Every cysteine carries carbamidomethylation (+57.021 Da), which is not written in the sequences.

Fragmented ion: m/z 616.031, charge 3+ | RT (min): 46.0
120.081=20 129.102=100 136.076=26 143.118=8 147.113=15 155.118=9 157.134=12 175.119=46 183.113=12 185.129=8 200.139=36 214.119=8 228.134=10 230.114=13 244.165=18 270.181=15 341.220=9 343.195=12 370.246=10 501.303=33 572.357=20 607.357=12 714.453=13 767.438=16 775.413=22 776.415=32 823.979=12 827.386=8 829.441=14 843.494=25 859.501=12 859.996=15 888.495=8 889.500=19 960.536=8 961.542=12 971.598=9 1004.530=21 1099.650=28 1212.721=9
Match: KAISSFIGAKEDLVVIR - 99%
Elemental formula: C84H144N22O24
Cleavages seen: 9 of 16
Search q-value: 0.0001
Order not shown by the fragments: S4-F6, G8-A9, D12-I16
Assigned peaks: {"120.081": "imm. F", "175.119": "y1+", "183.113": "b2-NH3+", "200.139": "b2+", "370.246": "y3-NH3+", "714.453": "y6+", "767.438": "y14++", "823.979": "y15++", "843.494": "y7+", "859.501": "y16++", "859.996": "y16++ iso1", "971.598": "y8+", "1099.650": "y10+", "1212.721": "y11+"}

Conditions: Sample details: organism: Metallosphaera javensis; material: whole cells; treatment: none (host monoculture). Protein cleavage by trypsin. These are HCD spectra acquired on Orbitrap Exploris 480.